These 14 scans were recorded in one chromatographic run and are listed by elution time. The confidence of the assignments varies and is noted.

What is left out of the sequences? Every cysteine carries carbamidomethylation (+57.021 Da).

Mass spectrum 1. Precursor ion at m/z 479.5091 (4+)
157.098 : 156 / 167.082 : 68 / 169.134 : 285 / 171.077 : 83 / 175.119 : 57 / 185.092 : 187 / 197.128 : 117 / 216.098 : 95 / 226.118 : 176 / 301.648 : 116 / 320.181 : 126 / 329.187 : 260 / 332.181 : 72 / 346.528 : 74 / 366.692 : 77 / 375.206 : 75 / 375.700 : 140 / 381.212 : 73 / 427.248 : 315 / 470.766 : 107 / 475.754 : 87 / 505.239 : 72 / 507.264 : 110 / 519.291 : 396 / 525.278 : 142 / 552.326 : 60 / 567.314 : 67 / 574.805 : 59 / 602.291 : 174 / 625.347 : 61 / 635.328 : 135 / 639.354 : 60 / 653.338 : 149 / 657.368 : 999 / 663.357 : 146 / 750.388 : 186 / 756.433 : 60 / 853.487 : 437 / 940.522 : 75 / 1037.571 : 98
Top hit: GASPRPSPQPSPVPQRKE (90%)
Intensity explained: 82%; Protein: UspA domain-containing protein (NEMVEDRAFT_v1g242153, A7S1A8); Taxon: Nematostella vectensis
Peak labels: int. SP-CO 157.10 | int. SP-H2O 167.08 | int. PV-CO 169.13 | int. SP 185.09 | int. PV 197.13 | b3 216.10 | int. PQ 226.12 | y5-H2O²⁺ 320.18 | y5²⁺ 329.19 | y9³⁺ 346.53 | b8-H2O²⁺ 366.69 | b8²⁺ 375.70 | int. PSPV 381.21 | y7²⁺ 427.25 | y8²⁺ 470.77 | y9²⁺ 519.29 | y15³⁺ 567.31 | y10-NH3²⁺ 574.81 | b7-H2O 635.33 | y5-H2O 639.35 | b7 653.34 | y5 657.37 | int. PRPSPQ 663.36 | b8 750.39 | y6 756.43 | y7 853.49 | y8 940.52 | y9 1037.57

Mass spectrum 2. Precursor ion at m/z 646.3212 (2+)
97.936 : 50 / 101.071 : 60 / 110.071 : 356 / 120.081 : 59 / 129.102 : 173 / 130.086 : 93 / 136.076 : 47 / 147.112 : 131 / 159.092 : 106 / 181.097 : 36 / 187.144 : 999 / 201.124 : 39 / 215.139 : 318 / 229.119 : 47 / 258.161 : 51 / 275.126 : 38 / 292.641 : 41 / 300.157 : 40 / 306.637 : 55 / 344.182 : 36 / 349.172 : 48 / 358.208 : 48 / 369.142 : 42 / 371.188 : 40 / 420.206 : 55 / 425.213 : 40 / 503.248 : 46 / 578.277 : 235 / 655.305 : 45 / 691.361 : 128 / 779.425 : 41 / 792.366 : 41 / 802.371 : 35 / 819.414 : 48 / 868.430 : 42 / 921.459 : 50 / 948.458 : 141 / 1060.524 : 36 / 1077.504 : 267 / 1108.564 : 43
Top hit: TLEEQISAASDK (99%)
Intensity explained: 65%; Protein: Transaldolase (NEMVEDRAFT_v1g177058, A7RF51); Taxon: Nematostella vectensis
Peak labels: immonium Q 101.07 | y1-H2O 129.10 | y1-NH3 130.09 | y1 147.11 | a2 187.14 | int. IS 201.12 | b2 215.14 | b3 344.18 | y3 349.17 | y4 420.21 | y6 578.28 | y7 691.36 | y8 819.41 | y9 948.46 | y10 1077.50

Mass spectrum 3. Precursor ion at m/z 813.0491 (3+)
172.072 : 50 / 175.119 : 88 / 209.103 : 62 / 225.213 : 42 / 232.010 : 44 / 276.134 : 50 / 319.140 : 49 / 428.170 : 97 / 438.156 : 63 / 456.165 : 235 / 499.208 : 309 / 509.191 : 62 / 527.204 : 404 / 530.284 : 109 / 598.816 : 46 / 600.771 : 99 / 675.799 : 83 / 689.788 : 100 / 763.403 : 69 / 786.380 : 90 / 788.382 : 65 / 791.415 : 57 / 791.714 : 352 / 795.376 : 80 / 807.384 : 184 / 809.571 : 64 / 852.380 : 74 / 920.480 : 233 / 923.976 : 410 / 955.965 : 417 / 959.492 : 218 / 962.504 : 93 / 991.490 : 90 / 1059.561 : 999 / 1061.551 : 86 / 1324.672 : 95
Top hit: CGTHAPGWM[+15.9949]VGAHPTVAQGMVTR (85%); none of these (15%)
Intensity explained: 78%
Peak labels: y1 175.12 | int. HA 209.10 | a4 428.17 | b4-H2O 438.16 | b4 456.17 | a5 499.21 | b5-H2O 509.19 | b5 527.20 | y10²⁺ 530.28 | y11²⁺ 598.82 | b13²⁺ 689.79 | precursor-CH4SO³⁺ 791.71 | precursor-NH3³⁺ 807.38 | y18-CH4SO²⁺ 923.98 | y18²⁺ 955.97 | y19-CH4SO²⁺ 959.49 | y9 962.50 | y19²⁺ 991.49 | y10 1059.56 | y13 1324.67

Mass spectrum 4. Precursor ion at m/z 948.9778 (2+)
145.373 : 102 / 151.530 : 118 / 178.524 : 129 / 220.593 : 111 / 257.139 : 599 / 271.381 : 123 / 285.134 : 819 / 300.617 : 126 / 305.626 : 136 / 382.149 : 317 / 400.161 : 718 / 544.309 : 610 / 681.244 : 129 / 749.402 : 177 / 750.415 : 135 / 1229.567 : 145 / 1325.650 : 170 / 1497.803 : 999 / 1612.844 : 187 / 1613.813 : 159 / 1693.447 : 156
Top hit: HFDPEFVREPVPGSVGK (60%); none of these (40%)
Peak labels: a2 257.14 | b2 285.13 | b3-H2O 382.15 | b3 400.16 | y6 544.31 | y14²⁺ 749.40 | y14 1497.80 | y15 1612.84

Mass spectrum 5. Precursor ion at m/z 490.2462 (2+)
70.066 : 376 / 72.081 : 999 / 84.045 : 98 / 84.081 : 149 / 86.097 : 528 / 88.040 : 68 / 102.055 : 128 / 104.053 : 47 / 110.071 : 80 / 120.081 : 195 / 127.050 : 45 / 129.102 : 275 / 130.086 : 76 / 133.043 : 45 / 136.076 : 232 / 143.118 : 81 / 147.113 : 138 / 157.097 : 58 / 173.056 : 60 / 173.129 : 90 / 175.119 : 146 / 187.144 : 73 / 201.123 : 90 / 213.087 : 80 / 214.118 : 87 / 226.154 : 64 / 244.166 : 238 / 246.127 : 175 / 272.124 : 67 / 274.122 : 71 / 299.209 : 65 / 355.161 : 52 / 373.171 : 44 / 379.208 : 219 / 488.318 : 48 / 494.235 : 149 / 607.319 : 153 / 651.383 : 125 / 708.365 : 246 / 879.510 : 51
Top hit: GDVTLDGFR (99%)
Intensity explained: 52%; Protein: Phosphoribosylformylglycinamidine synthase (NEMVEDRAFT_v1g79992, A7RFF5); Taxon: Nematostella vectensis
Peak labels: immonium V 72.08 | immonium L/I 86.10 | immonium D 88.04 | immonium F 120.08 | b2 173.06 | int. VT-CO 173.13 | y1 175.12 | int. VT 201.12 | b3 272.12 | b4-H2O 355.16 | b4 373.17 | y3 379.21 | y4 494.24 | y5 607.32 | y6 708.37

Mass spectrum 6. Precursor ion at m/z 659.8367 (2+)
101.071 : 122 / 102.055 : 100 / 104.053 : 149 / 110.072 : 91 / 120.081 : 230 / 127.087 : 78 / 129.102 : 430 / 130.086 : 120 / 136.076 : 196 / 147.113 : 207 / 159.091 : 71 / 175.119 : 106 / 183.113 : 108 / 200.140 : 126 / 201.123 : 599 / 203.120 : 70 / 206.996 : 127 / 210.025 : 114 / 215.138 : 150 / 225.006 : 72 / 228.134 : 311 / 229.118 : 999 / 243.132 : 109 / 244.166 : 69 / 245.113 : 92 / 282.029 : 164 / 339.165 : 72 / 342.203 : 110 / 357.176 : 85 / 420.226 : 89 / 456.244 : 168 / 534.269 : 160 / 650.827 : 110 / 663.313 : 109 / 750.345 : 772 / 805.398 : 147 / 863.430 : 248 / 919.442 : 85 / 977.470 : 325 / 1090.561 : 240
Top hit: VELNISENCLK (99%)
Intensity explained: 73%
Peak labels: immonium E 102.06 | y1-H2O 129.10 | y1-NH3 130.09 | y1 147.11 | int. LN-CO 200.14 | a2 201.12 | int. EL-CO 215.14 | int. LN 228.13 | b2 229.12 | int. EL 243.13 | int. ELN-H2O 339.17 | b3 342.20 | int. ELN 357.18 | y3 420.23 | b4 456.24 | y4 534.27 | precursor-H2O²⁺ 650.83 | y5 663.31 | y6 750.35 | y7 863.43 | y8 977.47 | y9 1090.56

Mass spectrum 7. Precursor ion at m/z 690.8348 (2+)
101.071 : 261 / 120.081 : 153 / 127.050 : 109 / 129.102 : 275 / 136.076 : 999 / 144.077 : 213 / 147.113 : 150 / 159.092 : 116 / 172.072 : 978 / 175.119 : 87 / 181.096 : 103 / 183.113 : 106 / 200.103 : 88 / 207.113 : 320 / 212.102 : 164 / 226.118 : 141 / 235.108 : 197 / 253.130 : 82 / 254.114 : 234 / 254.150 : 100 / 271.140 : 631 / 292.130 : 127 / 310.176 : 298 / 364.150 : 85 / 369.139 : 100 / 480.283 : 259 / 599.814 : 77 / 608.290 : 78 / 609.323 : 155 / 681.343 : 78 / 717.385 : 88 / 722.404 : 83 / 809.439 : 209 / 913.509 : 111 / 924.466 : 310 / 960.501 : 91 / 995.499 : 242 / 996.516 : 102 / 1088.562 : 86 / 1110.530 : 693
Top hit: NGVDADSIEGIYK (99%)
Intensity explained: 67%; Protein: Large ribosomal subunit protein uL18 (NEMVEDRAFT_v1g179973, A7RMX8); Taxon: Nematostella vectensis
Peak labels: y1-H2O 129.10 | immonium Y 136.08 | a2 144.08 | y1 147.11 | b2 172.07 | b3-H2O 253.13 | b3-NH3 254.11 | b3 271.14 | y2 310.18 | b4-NH3 369.14 | y4 480.28 | y5 609.32 | y6 722.40 | y7 809.44 | y8 924.47 | y9 995.50 | y10 1110.53

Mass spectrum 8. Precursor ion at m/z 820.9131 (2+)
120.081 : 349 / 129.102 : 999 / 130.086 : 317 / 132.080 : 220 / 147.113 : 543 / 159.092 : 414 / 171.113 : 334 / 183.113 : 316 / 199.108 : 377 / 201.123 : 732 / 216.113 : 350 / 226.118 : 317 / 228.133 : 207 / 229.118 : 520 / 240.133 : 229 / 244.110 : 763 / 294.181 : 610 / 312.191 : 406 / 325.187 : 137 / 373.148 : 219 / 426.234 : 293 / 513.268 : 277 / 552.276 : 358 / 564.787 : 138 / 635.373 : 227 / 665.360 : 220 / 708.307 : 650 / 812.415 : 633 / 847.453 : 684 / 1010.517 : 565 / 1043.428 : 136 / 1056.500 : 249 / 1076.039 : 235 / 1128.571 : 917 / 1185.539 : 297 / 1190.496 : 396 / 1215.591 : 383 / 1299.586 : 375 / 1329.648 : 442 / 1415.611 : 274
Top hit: TPLNSPEEVNNWLK (90%)
Intensity explained: 41%; Protein: DUF1907 domain-containing protein (NEMVEDRAFT_v1g110650, A7SA42); Taxon: Nematostella vectensis
Peak labels: y1-H2O 129.10 | y1-NH3 130.09 | y1 147.11 | immonium W 159.09 | a2 171.11 | b2 199.11 | b3-H2O 294.18 | b3 312.19 | int. PLN 325.19 | b4 426.23 | b5 513.27 | y9²⁺ 564.79 | y9 1128.57 | y10 1215.59 | y11 1329.65

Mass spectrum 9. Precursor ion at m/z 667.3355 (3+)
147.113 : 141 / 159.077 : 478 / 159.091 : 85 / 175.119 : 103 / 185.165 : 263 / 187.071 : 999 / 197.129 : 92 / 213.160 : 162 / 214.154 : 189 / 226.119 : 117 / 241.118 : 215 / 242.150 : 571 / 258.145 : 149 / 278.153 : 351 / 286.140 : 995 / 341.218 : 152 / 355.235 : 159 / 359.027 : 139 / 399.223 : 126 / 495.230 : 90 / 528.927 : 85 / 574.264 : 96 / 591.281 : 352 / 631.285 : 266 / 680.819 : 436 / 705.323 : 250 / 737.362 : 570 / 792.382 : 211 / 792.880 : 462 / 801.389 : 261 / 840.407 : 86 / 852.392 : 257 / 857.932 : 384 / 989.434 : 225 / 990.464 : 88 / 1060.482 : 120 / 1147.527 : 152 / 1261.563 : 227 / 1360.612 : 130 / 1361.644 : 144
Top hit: DAVLQIVNSAHFNPSEMK (99%)
Intensity explained: 85%; Protein: Uncharacterized protein (NEMVEDRAFT_v1g247874, A7SX05); Taxon: Nematostella vectensis
Peak labels: y1 147.11 | a2 159.08 | int. VL-CO 185.17 | b2 187.07 | int. VL 213.16 | int. LQ-CO 214.15 | int. LQ 242.15 | a3 258.15 | y2 278.15 | b3 286.14 | int. VLQ 341.22 | int. LQI 355.24 | b4 399.22 | y8²⁺ 495.23 | y10²⁺ 574.26 | y5 591.28 | y11²⁺ 631.29 | y12²⁺ 680.82 | y6 705.32 | y13²⁺ 737.36 | y14-H2O²⁺ 792.38 | y14-NH3²⁺ 792.88 | y14²⁺ 801.39 | y7 852.39 | y15²⁺ 857.93 | y9 1060.48 | y10 1147.53 | y11 1261.56

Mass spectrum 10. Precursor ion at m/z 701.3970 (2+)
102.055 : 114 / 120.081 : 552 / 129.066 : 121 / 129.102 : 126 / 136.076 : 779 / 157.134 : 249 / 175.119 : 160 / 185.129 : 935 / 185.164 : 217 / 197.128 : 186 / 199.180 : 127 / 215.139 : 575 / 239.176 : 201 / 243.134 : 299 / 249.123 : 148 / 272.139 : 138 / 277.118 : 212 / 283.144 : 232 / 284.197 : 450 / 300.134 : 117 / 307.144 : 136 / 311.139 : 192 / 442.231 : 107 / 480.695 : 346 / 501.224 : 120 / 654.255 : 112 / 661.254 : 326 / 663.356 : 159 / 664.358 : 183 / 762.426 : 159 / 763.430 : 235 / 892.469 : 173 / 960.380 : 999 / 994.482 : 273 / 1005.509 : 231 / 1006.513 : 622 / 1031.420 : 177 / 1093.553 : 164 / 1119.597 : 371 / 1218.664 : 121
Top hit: IAVINEVNNFLR (99%)
Intensity explained: 27%; Protein: Uncharacterized protein (NEMVEDRAFT_v1g236715, A7RX67); Taxon: Nematostella vectensis
Peak labels: immonium E 102.06 | immonium F 120.08 | a2 157.13 | y1 175.12 | b2 185.13 | b3 284.20 | y5 663.36 | y6 762.43 | y8 1005.51

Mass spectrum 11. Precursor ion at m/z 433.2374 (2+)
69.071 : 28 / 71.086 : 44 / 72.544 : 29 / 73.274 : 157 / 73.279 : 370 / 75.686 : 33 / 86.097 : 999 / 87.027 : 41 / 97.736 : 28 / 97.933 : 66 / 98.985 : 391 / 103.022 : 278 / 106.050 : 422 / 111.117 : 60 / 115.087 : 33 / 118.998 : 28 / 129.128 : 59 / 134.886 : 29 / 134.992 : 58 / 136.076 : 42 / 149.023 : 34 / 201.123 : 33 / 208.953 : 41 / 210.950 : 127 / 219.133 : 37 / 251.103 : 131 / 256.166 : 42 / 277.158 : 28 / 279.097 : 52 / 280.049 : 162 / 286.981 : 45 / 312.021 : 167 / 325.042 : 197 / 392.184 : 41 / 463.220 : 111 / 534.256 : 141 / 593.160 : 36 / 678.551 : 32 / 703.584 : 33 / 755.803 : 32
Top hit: DYLAAIIS (99%)
Intensity explained: 43%; Protein: Proteasome subunit alpha type (NEMVEDRAFT_v1g165493, A7S263); Taxon: Nematostella vectensis
Peak labels: immonium L/I 86.10 | y1 106.05 | immonium Y 136.08 | y2-H2O 201.12 | y2 219.13 | a2 251.10 | int. LAA 256.17 | b2 279.10 | b3 392.18 | b4 463.22 | b5 534.26

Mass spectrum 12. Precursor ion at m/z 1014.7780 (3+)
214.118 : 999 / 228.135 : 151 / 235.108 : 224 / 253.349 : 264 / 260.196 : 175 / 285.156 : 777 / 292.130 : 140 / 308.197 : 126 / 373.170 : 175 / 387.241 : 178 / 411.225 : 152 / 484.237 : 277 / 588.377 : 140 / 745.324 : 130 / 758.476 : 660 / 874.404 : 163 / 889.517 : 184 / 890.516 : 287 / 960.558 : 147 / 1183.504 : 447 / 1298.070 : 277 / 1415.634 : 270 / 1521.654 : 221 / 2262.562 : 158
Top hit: NVAYMVDEIWYHAGDTSTDYNWYTK (90%)
Intensity explained: 39%; Protein: Ubiquinone biosynthesis protein (NEMVEDRAFT_v1g193777, A7SUS2); Taxon: Nematostella vectensis
Peak labels: b2 214.12 | b3 285.16 | y3 411.23 | y6 874.40 | y21²⁺ 1298.07 | b12 1521.65

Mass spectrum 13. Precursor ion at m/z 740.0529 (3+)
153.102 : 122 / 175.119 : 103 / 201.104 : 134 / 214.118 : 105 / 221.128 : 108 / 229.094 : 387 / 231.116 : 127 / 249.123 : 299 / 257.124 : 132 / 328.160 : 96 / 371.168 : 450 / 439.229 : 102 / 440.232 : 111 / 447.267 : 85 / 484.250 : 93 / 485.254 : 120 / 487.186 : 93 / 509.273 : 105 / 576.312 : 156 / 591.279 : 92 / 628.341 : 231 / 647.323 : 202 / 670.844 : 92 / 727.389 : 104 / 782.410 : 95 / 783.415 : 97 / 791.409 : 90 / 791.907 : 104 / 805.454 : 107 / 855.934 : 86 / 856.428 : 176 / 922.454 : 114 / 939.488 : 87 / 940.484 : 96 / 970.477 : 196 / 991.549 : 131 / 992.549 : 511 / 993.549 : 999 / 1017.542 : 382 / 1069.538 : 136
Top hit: TFENVIPEGITPDEILFQR (90%)
Intensity explained: 19%; Protein: Uncharacterized protein (NEMVEDRAFT_v1g244314, A7SCK3); Taxon: Nematostella vectensis
Peak labels: y1 175.12 | a2 221.13 | b2-H2O 231.12 | b2 249.12 | y8²⁺ 509.27 | b5 591.28 | y6 805.45 | y8 1017.54

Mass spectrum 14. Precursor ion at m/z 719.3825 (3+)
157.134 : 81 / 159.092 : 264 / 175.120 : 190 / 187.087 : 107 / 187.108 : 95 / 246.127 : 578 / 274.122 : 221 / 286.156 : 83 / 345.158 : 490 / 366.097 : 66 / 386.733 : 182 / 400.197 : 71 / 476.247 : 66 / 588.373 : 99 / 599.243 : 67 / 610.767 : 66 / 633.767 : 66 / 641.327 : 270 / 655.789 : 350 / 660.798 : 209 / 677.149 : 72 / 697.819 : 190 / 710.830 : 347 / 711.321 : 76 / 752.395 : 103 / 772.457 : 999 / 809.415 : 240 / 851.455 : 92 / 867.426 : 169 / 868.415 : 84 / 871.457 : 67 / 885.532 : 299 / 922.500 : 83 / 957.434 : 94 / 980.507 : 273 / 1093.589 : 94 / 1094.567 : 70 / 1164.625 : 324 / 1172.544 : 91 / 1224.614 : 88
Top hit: VWNIEEWSQVLPSVGATLK (90%)
Intensity explained: 29%; Protein: COMM domain-containing protein (NEMVEDRAFT_v1g182498, A7RVQ2); Taxon: Nematostella vectensis
Peak labels: immonium W 159.09 | b2 286.16 | y8²⁺ 386.73 | b3 400.20 | y6 588.37 | y8 772.46 | y9 885.53 | b7 957.43 | b9 1172.54

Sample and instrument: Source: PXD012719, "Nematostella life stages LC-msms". Organism(s): Nematostella vectensis. The protease used was trypsin. The instrument was Q Exactive, and the fragmentation method was HCD.